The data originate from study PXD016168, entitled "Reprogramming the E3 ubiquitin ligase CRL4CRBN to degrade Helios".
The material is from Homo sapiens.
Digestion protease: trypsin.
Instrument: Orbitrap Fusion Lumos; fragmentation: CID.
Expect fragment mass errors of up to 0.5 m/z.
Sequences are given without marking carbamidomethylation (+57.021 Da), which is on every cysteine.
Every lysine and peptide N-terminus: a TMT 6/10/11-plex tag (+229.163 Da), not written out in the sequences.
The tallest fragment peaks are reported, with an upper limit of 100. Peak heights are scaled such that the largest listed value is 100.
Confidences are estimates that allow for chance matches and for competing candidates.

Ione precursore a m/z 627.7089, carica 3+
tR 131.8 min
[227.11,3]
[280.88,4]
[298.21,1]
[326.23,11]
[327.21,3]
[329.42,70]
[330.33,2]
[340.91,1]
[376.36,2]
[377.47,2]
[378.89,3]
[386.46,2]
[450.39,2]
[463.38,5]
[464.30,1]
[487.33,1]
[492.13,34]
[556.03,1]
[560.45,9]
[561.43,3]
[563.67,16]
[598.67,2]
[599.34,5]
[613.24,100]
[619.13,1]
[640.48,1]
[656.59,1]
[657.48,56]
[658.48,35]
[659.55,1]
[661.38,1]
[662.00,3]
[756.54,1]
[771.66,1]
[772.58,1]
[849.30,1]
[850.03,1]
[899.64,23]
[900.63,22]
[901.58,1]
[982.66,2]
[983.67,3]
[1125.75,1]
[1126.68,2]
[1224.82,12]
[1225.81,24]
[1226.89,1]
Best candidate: IEVSLQPEVPPSK (prob. 0.99)
Mods: only the fixed ones
Chemical formula: C80[13C]8H147N17[15N]2O25
Theoretical neutral mass: 1880.1025 Da
Precursor error: +1.3 ppm
Bond coverage: 5 of 12
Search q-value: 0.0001
Organism: Homo sapiens
Neutral mass: 1880.105 Da
Order taken from the database: I1-Q6, P7-E8, S12-K13
Peak annotations:
- y3^2+, 280.88
- y4^2+, 329.42
- y5^2+, 378.89
- y2, 463.38
- y2 M+1, 464.30
- y7^2+, 492.13
- y3, 560.45
- y3 M+1, 561.43
- b8^2+, 563.67
- b9^2+, 613.24
- y4, 657.48
- b6, 899.64
- y7, 982.66
- b8, 1125.75
- b9, 1224.82